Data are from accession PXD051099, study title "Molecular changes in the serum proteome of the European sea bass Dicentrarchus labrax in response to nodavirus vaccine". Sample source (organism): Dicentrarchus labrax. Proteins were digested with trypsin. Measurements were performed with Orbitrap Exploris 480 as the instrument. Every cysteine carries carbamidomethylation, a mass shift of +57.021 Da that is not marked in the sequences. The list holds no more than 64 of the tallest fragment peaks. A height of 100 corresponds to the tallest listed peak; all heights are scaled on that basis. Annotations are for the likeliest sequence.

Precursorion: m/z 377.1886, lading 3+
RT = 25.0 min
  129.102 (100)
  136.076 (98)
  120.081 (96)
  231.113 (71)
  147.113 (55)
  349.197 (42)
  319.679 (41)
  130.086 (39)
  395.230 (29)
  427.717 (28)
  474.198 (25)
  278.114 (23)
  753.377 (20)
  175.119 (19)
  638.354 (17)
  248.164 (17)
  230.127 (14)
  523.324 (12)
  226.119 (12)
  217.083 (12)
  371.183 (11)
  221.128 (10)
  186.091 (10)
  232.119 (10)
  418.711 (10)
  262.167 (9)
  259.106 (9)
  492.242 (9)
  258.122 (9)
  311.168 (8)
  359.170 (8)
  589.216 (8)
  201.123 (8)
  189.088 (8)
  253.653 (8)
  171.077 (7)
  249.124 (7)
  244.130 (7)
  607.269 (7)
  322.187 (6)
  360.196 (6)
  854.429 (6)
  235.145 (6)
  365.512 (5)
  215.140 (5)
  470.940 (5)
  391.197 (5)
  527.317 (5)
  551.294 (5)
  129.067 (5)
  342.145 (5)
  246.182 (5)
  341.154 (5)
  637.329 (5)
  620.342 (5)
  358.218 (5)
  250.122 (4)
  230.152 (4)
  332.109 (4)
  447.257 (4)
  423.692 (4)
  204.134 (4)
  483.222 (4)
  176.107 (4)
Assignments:
* 120.081 = immonium F
* 129.102 = y1-H2O
* 130.086 = y1-NH3
* 147.113 = y1
* 189.088 = internal TN[+0.9840]-CO
* 217.083 = internal TN[+0.9840]
* 221.128 = internal FT-CO
* 230.152 = y2-H2O
* 231.113 = internal FT-H2O
* 244.130 = internal DK
* 248.164 = y2
* 249.124 = internal FT
* 253.653 = y4-NH3++
* 258.122 = b2-H2O
* 259.106 = b2-NH3
* 262.167 = y4++
* 311.168 = y5-NH3++
* 319.679 = y5++
* 332.109 = internal TN[+0.9840]D
* 359.170 = b3-H2O
* 371.183 = prec-H2O+++
* 391.197 = internal DKF
* 395.230 = y3
* 418.711 = y7-H2O++
* 427.717 = y7++
* 474.198 = b4-H2O
* 483.222 = b8-H2O++
* 492.242 = y8-H2O++
* 523.324 = y4
* 620.342 = y5-H2O
* 638.354 = y5
* 753.377 = y6
* 854.429 = y7
Candidates:
1. QFTN[+0.9840]DKFTK | 0.99
Formula: C51H76N12O17
Monoisotopic mass: 1128.5451 Da
Backbone bonds with an ion: 7 of 8